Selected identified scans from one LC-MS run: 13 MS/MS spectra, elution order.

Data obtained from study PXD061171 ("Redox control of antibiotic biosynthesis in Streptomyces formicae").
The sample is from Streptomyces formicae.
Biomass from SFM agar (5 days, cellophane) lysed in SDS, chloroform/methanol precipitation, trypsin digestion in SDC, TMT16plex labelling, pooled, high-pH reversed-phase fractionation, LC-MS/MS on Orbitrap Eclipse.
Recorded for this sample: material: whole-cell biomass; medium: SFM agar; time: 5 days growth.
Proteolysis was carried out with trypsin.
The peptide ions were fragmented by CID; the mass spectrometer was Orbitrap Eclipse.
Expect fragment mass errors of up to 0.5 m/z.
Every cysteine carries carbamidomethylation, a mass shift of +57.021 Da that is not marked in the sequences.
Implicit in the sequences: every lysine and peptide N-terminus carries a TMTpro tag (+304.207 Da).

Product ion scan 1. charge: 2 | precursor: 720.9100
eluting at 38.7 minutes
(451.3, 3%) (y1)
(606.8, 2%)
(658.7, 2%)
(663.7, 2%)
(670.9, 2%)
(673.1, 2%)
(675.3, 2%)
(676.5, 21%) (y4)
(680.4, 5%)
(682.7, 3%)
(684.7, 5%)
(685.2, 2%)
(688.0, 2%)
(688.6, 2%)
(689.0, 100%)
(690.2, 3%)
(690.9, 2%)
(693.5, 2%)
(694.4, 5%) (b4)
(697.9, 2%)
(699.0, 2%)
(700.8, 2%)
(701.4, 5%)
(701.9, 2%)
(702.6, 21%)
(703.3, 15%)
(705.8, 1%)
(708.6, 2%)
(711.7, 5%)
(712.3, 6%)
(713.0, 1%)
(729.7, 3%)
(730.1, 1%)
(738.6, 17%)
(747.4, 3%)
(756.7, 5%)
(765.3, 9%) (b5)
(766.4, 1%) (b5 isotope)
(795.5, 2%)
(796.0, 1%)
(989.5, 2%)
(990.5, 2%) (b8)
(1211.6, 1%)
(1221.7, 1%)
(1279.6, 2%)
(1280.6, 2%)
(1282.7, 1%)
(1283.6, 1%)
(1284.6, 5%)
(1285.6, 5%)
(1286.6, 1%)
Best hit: M[Oxidation]NGAAPGAK
Match confidence: fairly confident
Other possibilities: none in contention
Intensity explained: 14%; Precursor neutral mass: 1439.805 Da

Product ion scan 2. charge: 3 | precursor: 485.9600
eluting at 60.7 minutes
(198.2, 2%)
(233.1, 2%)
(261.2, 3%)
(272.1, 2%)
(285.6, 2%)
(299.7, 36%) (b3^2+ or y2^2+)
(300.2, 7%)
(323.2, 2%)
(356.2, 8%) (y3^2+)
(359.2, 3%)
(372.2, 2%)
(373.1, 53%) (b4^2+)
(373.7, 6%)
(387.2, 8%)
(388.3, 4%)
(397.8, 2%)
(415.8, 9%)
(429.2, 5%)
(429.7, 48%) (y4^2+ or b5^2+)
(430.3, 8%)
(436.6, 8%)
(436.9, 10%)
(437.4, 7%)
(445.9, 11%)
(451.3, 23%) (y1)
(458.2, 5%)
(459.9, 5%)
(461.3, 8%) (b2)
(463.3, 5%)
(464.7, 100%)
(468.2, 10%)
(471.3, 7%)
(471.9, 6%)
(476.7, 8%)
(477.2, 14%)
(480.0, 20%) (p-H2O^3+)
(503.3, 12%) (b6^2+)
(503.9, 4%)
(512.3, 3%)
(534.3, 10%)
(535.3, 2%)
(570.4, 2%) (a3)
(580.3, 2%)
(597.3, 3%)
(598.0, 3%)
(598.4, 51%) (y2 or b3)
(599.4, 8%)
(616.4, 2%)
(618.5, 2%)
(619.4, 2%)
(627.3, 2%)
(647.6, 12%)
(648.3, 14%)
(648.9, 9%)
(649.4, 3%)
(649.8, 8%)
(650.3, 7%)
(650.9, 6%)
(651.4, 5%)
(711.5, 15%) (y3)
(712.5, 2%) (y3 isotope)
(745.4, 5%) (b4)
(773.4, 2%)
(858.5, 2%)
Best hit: GVHFLM[Oxidation]K
Match confidence: confident
Other possibilities: none in contention
Intensity explained: 43%; Precursor neutral mass: 1454.858 Da

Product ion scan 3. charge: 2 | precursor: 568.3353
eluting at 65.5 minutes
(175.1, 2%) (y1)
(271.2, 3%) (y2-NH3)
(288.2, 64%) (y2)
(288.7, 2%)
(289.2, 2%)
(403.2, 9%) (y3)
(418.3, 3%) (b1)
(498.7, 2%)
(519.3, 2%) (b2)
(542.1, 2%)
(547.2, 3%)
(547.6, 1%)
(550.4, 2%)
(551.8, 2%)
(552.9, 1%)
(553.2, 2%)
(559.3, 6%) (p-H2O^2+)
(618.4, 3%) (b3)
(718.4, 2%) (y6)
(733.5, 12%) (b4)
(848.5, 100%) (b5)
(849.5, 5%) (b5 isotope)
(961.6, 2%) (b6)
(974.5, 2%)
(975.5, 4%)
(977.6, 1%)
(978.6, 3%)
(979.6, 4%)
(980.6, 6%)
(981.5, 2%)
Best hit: LTVDDLR
Match confidence: confident
Other possibilities: none in contention
Intensity explained: 84%; Precursor neutral mass: 1134.656 Da

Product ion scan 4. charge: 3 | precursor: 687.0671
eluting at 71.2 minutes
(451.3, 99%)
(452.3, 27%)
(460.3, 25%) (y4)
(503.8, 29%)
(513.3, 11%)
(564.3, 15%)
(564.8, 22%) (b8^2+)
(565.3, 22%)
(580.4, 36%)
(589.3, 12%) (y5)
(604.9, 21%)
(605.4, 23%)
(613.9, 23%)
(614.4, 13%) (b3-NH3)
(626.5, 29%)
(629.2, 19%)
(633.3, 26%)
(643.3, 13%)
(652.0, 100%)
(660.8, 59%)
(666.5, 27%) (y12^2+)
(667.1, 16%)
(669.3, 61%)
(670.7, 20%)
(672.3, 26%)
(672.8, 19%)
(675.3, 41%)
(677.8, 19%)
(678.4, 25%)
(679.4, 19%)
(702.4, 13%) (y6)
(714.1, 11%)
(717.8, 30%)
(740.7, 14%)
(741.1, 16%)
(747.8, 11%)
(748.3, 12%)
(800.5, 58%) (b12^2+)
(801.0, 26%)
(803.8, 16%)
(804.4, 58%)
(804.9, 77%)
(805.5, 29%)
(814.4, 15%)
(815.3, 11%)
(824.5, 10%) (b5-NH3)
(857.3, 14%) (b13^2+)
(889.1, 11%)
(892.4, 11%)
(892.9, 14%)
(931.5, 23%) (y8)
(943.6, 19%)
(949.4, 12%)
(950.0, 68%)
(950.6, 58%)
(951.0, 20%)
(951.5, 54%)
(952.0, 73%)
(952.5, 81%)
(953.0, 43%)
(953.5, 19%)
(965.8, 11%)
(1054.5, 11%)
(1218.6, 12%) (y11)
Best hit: IRGPLGTEQTLELATR
Match confidence: fairly confident
Other possibilities: none in contention
Intensity explained: 12%; Precursor neutral mass: 2058.179 Da

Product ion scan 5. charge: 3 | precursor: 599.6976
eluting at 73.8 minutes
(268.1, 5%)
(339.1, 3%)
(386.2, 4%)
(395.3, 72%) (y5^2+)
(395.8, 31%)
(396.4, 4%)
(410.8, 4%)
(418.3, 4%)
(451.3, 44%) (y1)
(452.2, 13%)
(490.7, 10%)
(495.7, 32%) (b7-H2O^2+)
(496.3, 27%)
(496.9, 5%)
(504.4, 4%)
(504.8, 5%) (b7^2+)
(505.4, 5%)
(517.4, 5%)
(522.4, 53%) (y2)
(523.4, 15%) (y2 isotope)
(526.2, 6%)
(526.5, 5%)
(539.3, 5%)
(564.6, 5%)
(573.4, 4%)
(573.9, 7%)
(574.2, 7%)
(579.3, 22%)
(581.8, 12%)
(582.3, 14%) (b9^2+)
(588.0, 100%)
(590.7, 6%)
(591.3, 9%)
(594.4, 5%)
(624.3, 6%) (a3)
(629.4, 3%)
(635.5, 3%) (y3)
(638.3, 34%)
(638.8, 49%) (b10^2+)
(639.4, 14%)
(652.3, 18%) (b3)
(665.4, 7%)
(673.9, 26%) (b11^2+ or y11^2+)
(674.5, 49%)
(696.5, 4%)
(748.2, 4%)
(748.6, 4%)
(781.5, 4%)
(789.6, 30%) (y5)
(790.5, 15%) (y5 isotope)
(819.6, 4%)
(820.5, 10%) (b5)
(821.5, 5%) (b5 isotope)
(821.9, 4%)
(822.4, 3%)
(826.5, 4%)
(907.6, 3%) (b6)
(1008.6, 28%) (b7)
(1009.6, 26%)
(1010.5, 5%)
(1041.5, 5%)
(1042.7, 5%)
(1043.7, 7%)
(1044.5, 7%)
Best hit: FTVPASTPGLAK
Match confidence: confident
Other possibilities: none in contention
Intensity explained: 45%; Precursor neutral mass: 1796.071 Da

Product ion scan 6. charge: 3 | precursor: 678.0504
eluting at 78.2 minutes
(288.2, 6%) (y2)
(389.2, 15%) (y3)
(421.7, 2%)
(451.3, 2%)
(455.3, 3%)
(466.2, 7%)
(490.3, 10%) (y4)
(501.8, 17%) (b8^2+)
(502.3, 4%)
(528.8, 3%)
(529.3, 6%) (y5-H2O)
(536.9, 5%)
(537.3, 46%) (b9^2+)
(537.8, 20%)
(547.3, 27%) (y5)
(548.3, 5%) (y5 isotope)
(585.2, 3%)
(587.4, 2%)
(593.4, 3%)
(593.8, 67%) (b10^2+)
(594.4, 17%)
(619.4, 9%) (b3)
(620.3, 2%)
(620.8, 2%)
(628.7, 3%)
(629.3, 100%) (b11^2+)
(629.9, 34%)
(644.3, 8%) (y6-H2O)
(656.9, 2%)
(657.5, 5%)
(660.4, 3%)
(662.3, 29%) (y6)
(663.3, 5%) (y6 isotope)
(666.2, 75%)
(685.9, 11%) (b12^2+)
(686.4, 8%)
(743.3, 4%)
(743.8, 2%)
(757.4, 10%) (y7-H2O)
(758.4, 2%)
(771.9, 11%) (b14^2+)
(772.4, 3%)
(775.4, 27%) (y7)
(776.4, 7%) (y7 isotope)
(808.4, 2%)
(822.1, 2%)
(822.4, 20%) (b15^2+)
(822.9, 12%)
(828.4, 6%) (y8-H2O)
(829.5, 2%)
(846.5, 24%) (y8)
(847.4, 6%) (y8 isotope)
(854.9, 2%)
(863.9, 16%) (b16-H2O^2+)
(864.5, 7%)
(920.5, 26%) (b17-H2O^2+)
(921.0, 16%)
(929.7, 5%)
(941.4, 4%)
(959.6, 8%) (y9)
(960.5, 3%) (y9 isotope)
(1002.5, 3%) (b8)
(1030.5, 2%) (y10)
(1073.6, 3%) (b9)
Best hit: ISNPSGAAALALDGTTIR
Match confidence: confident
Other possibilities: none in contention
Intensity explained: 67%; Precursor neutral mass: 2031.129 Da

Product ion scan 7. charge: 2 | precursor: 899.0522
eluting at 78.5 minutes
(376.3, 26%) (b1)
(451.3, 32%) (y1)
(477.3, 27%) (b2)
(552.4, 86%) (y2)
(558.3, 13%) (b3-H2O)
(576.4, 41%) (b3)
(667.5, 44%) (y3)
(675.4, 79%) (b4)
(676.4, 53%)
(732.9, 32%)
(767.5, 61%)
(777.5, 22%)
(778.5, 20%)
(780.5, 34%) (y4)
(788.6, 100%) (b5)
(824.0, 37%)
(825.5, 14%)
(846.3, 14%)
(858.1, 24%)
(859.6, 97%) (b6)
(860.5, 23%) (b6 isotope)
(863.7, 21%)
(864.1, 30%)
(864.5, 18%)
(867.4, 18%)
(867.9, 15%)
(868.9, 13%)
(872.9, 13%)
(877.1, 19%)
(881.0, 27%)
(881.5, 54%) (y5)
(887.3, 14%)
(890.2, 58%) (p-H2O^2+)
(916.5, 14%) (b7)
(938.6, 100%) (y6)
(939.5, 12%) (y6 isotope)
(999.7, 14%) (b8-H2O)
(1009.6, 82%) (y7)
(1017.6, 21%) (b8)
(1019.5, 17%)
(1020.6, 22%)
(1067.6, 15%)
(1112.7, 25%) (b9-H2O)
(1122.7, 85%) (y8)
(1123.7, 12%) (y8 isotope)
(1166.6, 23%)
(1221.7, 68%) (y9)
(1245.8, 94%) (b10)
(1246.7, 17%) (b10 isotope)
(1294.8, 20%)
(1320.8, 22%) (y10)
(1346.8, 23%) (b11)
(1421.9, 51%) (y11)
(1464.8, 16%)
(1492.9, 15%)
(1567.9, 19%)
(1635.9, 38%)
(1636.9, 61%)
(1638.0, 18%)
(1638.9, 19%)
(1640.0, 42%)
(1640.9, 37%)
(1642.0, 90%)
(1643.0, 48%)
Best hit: ATVVLAGTLDTK
Match confidence: confident
Other possibilities: none in contention
Intensity explained: 58%; Precursor neutral mass: 1796.090 Da

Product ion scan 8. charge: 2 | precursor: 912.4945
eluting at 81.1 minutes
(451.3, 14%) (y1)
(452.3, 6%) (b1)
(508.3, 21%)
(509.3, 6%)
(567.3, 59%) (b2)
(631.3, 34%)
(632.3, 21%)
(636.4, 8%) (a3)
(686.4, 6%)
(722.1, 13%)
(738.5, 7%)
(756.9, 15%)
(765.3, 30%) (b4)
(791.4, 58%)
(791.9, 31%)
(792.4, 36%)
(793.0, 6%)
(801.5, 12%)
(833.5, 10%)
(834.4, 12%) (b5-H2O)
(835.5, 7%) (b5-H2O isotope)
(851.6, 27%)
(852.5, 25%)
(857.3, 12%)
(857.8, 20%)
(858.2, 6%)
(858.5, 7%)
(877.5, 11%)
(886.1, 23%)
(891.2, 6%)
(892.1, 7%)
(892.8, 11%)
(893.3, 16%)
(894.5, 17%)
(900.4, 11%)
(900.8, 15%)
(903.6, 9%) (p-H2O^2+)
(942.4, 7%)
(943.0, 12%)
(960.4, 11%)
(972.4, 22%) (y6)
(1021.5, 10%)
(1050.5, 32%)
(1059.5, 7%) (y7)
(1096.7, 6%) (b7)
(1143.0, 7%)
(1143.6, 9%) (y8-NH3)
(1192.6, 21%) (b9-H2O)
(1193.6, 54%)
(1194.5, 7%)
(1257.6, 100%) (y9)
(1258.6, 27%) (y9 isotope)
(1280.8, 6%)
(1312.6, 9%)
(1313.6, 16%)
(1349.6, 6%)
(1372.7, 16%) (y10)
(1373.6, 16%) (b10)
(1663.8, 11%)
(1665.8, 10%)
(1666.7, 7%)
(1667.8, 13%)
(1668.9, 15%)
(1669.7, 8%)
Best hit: FDPTSPFGGYK
Match confidence: confident
Other possibilities: none in contention
Intensity explained: 34%; Precursor neutral mass: 1822.974 Da

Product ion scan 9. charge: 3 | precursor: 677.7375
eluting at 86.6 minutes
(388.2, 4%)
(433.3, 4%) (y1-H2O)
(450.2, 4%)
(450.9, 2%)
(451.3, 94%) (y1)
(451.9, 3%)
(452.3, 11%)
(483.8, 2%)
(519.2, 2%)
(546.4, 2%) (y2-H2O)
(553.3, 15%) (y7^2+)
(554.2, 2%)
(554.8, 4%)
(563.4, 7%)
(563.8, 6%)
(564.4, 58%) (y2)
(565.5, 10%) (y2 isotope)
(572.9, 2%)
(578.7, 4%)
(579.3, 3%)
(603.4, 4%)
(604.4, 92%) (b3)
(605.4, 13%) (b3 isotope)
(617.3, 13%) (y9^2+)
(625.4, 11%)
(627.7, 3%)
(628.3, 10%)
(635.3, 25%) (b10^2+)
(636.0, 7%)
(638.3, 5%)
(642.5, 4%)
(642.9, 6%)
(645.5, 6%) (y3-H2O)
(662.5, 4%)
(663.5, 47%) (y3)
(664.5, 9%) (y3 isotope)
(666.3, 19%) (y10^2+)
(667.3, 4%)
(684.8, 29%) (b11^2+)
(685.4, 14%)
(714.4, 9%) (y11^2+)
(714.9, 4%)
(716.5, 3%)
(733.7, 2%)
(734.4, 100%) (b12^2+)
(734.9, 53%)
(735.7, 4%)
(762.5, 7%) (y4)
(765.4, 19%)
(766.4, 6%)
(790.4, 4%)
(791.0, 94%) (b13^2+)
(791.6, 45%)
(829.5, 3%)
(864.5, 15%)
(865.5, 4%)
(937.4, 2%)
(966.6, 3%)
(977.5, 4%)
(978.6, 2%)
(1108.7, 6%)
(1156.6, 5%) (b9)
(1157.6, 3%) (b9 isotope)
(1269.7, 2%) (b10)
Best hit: DAIPPGADDLVVLK
Match confidence: confident
Other possibilities: none in contention
Intensity explained: 68%; Precursor neutral mass: 2030.191 Da

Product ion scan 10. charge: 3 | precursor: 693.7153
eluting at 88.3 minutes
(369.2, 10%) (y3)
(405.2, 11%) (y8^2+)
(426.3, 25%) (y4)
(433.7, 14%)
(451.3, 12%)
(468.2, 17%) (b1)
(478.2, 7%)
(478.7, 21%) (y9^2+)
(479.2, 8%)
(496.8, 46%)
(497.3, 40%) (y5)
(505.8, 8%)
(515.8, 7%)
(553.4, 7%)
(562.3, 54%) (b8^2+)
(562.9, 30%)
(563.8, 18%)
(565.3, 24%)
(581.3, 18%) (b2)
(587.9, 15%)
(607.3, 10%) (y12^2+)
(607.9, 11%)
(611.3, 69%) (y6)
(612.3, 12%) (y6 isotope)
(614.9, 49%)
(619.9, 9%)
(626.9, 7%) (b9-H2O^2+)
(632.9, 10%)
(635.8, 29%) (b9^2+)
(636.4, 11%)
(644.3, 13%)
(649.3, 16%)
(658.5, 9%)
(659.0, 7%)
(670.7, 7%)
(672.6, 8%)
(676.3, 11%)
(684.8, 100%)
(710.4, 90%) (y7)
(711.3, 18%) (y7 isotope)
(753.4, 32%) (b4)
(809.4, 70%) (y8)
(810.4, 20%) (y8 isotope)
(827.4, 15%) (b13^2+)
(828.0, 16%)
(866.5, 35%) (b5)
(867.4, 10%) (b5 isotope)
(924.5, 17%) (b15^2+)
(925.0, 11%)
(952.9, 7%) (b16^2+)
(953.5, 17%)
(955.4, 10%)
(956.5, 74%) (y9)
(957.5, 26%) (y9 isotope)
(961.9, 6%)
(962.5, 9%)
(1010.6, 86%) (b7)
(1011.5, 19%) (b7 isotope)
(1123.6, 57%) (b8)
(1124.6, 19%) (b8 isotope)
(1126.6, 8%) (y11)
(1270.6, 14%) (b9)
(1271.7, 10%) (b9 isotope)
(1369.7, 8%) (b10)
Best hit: YLDGLSGLFVVNAGHGR
Match confidence: confident
Other possibilities: none in contention
Intensity explained: 65%; Precursor neutral mass: 2078.124 Da

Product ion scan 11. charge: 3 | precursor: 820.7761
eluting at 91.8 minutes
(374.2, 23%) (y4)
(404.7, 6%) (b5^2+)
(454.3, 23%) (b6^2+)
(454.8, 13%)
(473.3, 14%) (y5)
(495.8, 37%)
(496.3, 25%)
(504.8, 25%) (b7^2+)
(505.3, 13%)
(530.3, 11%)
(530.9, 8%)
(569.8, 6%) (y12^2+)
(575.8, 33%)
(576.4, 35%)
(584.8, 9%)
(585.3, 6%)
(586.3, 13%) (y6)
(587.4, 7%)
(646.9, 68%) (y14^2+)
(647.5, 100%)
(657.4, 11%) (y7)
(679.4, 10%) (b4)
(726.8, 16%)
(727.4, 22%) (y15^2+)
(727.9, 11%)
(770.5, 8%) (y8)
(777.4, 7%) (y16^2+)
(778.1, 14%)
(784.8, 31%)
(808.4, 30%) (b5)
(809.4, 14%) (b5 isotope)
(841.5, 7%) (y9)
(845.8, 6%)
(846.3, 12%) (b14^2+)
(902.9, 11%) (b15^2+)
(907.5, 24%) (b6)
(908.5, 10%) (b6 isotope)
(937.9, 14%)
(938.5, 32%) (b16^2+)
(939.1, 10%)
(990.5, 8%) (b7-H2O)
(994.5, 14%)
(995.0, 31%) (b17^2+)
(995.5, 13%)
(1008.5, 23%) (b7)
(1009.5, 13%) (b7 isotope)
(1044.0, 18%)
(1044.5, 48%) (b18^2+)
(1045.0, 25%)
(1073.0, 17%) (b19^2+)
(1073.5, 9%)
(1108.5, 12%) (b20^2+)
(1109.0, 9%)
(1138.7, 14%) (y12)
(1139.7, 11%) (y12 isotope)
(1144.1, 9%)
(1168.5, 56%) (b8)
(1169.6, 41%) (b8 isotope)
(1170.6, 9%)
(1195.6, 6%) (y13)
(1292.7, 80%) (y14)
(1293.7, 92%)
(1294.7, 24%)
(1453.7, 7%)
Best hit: SSSLEVTCPGPEAALALVGAAR
Match confidence: confident
Other possibilities: none in contention
Intensity explained: 54%; Precursor neutral mass: 2459.306 Da

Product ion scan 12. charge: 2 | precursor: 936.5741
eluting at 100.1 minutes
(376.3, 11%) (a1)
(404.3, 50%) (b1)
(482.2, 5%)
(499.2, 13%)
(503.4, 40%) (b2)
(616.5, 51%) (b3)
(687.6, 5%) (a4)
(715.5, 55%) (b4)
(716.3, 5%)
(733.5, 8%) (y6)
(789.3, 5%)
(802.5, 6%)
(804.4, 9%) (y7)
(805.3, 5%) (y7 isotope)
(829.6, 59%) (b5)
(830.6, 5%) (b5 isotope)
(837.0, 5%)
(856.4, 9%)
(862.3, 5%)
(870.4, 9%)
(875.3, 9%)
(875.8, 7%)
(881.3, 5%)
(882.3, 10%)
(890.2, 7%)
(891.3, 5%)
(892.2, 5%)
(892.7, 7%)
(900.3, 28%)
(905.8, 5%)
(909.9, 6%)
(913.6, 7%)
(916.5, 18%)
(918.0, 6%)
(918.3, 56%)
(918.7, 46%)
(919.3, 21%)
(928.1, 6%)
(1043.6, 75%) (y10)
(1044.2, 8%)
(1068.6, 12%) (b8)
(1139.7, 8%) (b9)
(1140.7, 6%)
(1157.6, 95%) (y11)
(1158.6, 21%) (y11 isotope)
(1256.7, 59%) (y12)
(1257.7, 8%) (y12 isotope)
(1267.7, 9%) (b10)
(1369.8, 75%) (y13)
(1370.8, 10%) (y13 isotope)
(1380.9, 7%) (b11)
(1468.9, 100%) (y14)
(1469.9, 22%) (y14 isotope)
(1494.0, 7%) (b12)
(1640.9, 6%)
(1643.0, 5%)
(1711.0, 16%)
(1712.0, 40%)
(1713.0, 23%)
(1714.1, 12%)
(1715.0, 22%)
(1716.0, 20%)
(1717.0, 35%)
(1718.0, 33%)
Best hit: VVLVNPAAAQILGFR
Match confidence: confident
Other possibilities: none in contention
Intensity explained: 60%; Precursor neutral mass: 1871.134 Da

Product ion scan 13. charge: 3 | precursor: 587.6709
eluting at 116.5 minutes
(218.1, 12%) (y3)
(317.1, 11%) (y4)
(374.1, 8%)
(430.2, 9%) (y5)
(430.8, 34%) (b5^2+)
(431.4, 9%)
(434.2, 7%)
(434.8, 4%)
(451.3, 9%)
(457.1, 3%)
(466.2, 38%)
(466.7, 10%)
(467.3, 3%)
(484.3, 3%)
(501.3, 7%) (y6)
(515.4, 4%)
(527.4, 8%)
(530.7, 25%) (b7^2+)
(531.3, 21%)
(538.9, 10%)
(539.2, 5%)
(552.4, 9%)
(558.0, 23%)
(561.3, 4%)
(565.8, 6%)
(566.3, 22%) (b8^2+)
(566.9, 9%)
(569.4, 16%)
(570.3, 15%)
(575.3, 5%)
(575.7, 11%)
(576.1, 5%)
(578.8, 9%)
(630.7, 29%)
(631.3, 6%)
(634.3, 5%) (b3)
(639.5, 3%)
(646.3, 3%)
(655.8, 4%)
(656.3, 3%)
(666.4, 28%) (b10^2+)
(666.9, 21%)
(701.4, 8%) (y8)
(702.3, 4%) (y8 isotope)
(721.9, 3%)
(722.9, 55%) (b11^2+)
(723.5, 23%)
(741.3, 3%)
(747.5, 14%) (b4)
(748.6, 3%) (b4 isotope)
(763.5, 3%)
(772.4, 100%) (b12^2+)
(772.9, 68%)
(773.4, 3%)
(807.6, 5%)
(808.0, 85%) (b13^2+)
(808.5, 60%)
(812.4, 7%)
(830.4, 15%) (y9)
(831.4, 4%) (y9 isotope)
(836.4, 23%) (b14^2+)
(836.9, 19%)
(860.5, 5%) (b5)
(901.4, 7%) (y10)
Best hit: VTEILAEAEALVAGA
Match confidence: fairly confident
Other possibilities: none in contention
Intensity explained: 48%; Precursor neutral mass: 1759.991 Da